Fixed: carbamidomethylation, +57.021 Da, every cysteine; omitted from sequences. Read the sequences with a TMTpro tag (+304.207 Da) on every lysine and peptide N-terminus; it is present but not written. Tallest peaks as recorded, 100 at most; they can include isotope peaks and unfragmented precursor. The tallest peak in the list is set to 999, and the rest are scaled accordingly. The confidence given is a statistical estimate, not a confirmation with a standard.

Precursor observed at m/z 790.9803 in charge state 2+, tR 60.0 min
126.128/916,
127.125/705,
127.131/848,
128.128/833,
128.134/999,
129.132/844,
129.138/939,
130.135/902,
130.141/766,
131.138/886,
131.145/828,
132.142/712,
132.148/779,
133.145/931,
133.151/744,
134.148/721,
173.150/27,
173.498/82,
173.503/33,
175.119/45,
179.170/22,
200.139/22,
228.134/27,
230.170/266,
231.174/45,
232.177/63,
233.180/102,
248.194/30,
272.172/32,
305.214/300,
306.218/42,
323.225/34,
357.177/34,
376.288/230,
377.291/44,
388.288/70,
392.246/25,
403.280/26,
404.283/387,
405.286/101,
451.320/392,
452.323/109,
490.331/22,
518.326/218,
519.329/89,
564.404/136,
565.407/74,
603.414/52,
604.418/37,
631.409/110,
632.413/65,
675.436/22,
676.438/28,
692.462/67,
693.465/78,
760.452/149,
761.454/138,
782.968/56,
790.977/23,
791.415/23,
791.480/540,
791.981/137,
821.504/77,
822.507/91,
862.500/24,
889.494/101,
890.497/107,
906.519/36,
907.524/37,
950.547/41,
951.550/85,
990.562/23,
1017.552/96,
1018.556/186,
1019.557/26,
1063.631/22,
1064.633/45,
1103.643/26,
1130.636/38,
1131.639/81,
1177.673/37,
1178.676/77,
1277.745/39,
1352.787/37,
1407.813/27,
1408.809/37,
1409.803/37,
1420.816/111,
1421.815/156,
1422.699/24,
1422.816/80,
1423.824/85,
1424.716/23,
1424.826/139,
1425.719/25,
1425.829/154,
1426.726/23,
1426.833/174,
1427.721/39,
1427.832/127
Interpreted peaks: y(1) +K (451.320); y(2) +L (564.404); y(3) +Q (692.462); y(4) +E (821.504); y(5) +E (950.547); y(6) +L (1063.631); y(7) +N (1177.673); b(1) +V (404.283); b(2) +N (518.326); b(3) +L (631.409); b(4) +E (760.452); b(5) +E (889.494); b(6) +Q (1017.552); b(7) +L (1130.636); y(3)-NH3 (675.436); a(1) (376.288); a(2) (490.331); a(3) (603.414); parent++ (790.977); int(NLE) (357.177); whole tag (305.214); reporter (126.128); reporter (127.125); reporter (127.131); reporter (128.128); reporter (128.134); reporter (129.132); reporter (129.138); reporter (130.135); reporter (130.141); reporter (131.138); reporter (131.145); reporter (132.142); reporter (132.148); reporter (133.145); reporter (133.151); reporter (134.148); whole tag 13C (306.218); a(1) 13C (377.291); b(1) 13C (405.286); y(1) 13C (452.323); b(2) 13C (519.329); y(2) 13C (565.407); a(3) 13C (604.418); b(3) 13C (632.413); b(4) 13C (761.454); b(5) 13C (890.497)
Likeliest peptide: VNLEEQLK
Certainty: 99%
Close rivals: none found
Modified residues: only the fixed ones
Precursor error: +1.9 ppm
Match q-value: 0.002
Source protein: Rab GTPase-binding effector protein 1 (Rabep1, O35550)
Protein positions: 777-784
Species: Rattus norvegicus
Precursor neutral mass: 1579.946 Da

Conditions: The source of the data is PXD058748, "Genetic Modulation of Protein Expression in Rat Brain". Biological source: Rattus norvegicus. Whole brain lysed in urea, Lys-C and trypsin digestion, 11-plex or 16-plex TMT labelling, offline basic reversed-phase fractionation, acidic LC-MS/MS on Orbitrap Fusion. Recorded for this sample: material: whole brain. Proteins were subjected to digestion with trypsin. Instrument: Orbitrap Fusion (fragmentation by HCD).